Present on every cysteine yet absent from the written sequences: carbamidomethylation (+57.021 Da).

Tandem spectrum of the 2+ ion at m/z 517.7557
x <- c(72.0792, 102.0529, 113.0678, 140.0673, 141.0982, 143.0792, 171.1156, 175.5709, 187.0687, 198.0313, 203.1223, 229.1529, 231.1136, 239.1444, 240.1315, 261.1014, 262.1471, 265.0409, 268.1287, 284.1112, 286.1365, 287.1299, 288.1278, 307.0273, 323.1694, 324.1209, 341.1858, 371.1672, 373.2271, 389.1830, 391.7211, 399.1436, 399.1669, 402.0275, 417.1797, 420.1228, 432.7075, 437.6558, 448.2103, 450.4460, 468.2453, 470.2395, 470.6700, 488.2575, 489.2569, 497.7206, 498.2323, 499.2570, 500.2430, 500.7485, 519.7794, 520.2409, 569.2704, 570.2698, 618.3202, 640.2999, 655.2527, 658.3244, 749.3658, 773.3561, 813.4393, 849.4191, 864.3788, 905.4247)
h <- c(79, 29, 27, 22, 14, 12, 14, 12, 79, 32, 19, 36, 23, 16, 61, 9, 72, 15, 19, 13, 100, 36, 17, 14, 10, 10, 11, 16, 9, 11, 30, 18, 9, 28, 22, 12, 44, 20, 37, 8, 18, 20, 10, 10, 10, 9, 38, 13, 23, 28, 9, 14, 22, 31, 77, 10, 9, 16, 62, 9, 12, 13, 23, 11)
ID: EGVMVAADSR - 90%
Intensity explained: 47%
Cleavages seen: 6 of 9
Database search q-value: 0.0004
Protein match: Proteasome subunit beta (L484_005460, W9S0E7)
Residues: 65-74
Observed mass: 1033.497 Da
Residues the ladder does not order: E1-G2, V5-A6, S9-R10
What each peak is:
262.1471  y2+
448.2103  y4+
618.3202  y6+
749.3658  y7+
187.0687  b2+
286.1365  b3+
417.1797  b4+
658.3244  b7+
773.3561  b8+
268.1287  b3-H2O+
399.1669  b4-H2O+
498.2323  b5-H2O+
569.2704  b6-H2O+
640.2999  b7-H2O+
102.0529  a1+
389.1830  a4+
203.1223  int. VM-CO
231.1136  int. VM
72.0792  immonium V

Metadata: The biological material was derived from Morus alba. The sample: material: suspension culture cells; extract: total protein, phenol extraction, tryptic digest. Peptides were generated by digestion with trypsin. Instrument and fragmentation method: 6550 iFunnel Q-TOF LC/MS, CID.